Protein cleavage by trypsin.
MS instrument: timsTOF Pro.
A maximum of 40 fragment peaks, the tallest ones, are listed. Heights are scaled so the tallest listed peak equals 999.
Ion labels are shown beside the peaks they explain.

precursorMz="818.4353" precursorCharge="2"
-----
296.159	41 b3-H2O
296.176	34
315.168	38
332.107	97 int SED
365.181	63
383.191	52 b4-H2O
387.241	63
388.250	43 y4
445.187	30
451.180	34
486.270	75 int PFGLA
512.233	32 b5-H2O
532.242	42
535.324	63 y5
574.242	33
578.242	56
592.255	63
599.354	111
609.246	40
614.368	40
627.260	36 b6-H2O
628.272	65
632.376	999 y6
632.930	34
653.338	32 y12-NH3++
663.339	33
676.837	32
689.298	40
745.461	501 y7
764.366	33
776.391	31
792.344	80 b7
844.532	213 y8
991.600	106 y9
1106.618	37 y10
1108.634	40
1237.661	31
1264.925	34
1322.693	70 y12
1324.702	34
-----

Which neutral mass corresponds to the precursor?
1634.856 Da; that is (m/z − 1.00728) times 2.

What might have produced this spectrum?
EALSEDFVLPFGLAK
ID confidence: 99%